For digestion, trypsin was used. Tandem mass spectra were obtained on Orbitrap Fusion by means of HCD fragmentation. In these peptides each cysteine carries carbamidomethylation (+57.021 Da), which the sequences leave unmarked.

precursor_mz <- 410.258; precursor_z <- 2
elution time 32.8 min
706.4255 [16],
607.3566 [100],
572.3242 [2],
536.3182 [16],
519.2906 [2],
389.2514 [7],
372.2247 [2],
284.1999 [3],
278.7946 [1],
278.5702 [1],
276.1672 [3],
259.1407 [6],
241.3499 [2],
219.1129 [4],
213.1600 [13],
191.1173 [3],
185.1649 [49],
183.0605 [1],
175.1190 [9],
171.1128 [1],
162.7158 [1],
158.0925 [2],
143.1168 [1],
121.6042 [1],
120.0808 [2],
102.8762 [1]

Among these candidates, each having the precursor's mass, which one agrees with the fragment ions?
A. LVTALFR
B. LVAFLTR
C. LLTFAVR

The answer is B.

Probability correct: 0.99
What each peak is:
120.0808 immonium F
143.1168 internal-VA-CO
158.0925 y1-NH3
171.1128 internal-VA
175.1190 y1
185.1649 a2
191.1173 internal-AF-CO
213.1600 b2
219.1129 internal-AF
259.1407 y2-NH3
276.1672 y2
284.1999 b3
372.2247 y3-NH3
389.2514 y3
519.2906 y4-NH3
536.3182 y4
607.3566 y5
706.4255 y6